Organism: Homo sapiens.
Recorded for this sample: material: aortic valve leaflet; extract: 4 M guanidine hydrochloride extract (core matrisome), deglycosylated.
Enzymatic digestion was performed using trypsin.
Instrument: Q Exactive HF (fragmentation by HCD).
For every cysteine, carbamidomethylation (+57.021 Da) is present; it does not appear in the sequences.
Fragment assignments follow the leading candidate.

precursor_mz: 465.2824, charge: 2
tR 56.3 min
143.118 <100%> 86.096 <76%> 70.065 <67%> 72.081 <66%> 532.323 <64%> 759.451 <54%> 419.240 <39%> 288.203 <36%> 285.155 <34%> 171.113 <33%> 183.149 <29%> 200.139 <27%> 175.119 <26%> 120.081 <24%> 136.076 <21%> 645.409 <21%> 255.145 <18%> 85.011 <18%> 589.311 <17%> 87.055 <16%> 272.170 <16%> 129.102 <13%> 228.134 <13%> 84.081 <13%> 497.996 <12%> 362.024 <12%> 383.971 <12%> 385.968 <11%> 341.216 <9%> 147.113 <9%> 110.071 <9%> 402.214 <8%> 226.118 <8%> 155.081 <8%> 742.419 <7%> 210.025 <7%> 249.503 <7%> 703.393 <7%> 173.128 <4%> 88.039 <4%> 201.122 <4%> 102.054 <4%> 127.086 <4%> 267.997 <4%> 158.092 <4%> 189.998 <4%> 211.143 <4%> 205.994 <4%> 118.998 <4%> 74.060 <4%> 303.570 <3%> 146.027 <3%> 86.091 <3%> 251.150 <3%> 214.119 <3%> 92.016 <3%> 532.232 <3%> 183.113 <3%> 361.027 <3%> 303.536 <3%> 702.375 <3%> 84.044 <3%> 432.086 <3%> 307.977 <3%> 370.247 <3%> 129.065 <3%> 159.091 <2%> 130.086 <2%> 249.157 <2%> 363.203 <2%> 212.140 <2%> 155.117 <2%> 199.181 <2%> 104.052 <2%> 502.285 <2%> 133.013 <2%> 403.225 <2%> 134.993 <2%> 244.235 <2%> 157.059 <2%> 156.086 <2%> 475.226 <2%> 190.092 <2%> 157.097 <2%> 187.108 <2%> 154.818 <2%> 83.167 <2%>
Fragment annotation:
175.119  y(1)
272.170  y(2)
419.240  y(3)
532.323  y(4)
645.409  y(5)
759.451  y(6)
171.113  b(2)
285.155  b(3)
158.092  y(1)-NH3
255.145  y(2)-NH3
402.214  y(3)-NH3
742.419  y(6)-NH3
143.118  a(2)
200.139  int. NL-CO
214.119  int. VN
228.134  int. NL
341.216  int. NLI
70.065  imm(P)
72.081  imm(V)
86.096  imm(L/I)
87.055  imm(N)
120.081  imm(F)
Match: AVNLIFPR, 0.99
Modified residues: none
Molecular formula: C44H72N12O10
Calculated monoisotopic mass: 928.5494 Da
Precursor mass error: +0.9 ppm
Explained intensity: 65%
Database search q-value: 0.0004
Protein: Transmembrane glycoprotein NMB (GPNMB, Q14956)
Species: Homo sapiens
Measured neutral mass: 928.550 Da
Specificity: one end was not made by the enzyme
Order not shown by the fragments: A1-V2